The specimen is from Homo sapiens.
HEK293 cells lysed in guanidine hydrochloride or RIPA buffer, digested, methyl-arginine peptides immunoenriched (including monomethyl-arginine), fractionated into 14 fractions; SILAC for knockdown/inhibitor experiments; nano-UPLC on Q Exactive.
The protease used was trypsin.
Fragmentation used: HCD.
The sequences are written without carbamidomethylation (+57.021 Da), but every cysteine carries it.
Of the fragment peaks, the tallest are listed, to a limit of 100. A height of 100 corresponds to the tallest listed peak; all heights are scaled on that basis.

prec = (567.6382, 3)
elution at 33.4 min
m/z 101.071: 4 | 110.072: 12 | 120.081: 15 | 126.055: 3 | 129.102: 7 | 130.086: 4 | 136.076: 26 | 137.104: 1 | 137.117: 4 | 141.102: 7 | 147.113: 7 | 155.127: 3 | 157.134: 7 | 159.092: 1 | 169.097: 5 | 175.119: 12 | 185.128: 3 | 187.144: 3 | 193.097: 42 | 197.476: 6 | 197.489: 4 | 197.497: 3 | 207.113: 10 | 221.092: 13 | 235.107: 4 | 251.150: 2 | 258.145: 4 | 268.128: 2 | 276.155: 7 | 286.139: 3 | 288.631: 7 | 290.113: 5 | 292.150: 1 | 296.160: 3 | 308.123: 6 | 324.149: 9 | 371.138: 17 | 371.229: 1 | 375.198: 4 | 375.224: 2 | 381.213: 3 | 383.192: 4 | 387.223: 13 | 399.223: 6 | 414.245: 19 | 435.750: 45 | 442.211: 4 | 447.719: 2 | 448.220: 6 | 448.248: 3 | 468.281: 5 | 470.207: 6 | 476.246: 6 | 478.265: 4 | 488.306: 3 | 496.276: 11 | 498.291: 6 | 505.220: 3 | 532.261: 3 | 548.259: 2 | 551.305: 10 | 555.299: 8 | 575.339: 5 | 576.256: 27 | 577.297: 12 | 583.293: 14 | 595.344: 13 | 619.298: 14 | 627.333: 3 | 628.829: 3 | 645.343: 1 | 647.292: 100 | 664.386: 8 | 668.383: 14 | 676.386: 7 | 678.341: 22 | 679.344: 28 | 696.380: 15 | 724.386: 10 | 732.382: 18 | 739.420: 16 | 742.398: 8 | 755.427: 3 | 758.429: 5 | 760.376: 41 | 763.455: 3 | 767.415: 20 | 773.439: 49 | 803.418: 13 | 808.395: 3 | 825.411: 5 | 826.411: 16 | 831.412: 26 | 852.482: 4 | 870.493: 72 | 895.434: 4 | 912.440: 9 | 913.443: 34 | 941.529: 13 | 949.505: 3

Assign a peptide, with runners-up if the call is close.
* RSM[+15.9949]GGAAIAPPTSLVEK (prob. 0.99)

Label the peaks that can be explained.
  147.113 y1
  276.155 y2
  375.224 y3
  488.306 y4
  575.339 y5
  676.386 y6
  773.439 y7
  387.223 y7²⁺
  870.493 y8
  435.750 y8²⁺
  941.529 y9
  505.220 b5
  576.256 b6
  288.631 b6²⁺
  647.292 b7
  324.149 b7²⁺
  760.376 b8
  831.412 b9
  129.102 y1-H2O
  130.086 y1-NH3
  258.145 y2-H2O
  755.427 y7-H2O
  852.482 y8-H2O
  583.293 b7-CH4SO
  696.380 b8-CH4SO
  767.415 b9-CH4SO
  548.259 a6
  619.298 a7
  732.382 a8
  803.418 a9
  141.102 int. AP-CO
  157.134 int. AI-CO
  169.097 int. AP
  185.128 int. AI
  268.128 int. PTS-H2O
  286.139 int. PTS
  296.160 int. PPT
  383.192 int. PPTS
  399.223 int. PTSL
  496.276 int. PPTSL
  498.291 int. PTSLV
  595.344 int. PPTSLV
  627.333 int. PTSLVE

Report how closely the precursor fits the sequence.
The theoretical value, m/z 567.6382, yields a relative error of 0.0 ppm.

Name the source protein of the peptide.
Splicing factor 45 (RBM17, Q96I25), residues 168 to 184.

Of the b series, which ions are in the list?
b5, b6, b7, b8 and b9.

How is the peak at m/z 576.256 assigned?
m/z 576.256 is assigned as b6, that is, the first 6 residues (RSMGGA), charge 1+.